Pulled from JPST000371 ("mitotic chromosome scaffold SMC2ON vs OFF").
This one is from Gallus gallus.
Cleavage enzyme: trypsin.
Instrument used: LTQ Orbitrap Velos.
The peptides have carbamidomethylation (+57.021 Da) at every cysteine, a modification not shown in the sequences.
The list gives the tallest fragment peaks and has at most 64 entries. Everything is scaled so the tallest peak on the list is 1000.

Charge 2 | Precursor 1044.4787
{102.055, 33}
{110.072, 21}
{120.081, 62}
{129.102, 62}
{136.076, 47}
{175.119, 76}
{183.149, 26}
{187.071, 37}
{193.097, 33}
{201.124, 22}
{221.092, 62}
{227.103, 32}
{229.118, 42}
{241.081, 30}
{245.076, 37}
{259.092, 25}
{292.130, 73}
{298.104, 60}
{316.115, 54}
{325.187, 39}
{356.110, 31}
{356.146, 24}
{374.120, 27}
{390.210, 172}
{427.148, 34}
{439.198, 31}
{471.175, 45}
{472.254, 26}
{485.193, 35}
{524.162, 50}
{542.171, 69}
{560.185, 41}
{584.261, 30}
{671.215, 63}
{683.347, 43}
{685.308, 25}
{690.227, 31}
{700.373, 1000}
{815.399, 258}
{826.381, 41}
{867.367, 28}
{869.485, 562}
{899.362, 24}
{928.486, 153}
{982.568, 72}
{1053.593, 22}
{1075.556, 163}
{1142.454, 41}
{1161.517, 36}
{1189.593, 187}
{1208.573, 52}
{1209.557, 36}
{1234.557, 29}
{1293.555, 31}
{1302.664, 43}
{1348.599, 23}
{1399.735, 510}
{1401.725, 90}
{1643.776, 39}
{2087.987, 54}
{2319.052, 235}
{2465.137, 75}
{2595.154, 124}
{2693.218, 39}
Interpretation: EGEEDEPLNFLDPNVSQR
How sure: 99%
PTMs: none | Elemental formula: C88H134N24O35 | Mass error: -0.7 ppm | Cleavages seen: 11 of 17 | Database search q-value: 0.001 | Protein match: RRP12-like protein (RRP12, Q5ZKD5) | Protein's organism: Gallus gallus
Labelled peaks: y1 = 175.12, y3 = 390.21, y6 = 700.37, y7 = 815.40, y8 = 928.49, y9 = 1075.56, y10 = 1189.59, y12 = 1399.74, b2 = 187.07, b3 = 316.12, b5 = 560.19, b8 = 899.36, y4-NH3 = 472.25, y6-NH3 = 683.35, b3-H2O = 298.10, b4-H2O = 427.15, b5-H2O = 542.17, b6-H2O = 671.22, b10-H2O = 1142.45, a1 = 102.06, internal-LD-CO = 201.12, internal-EP = 227.10, internal-LD = 229.12, internal-EE-H2O = 241.08, internal-ED = 245.08, internal-EE = 259.09, internal-PLN = 325.19, internal-EED-H2O = 356.11, internal-EED = 374.12, internal-EDEP = 471.18, imm(F) = 120.08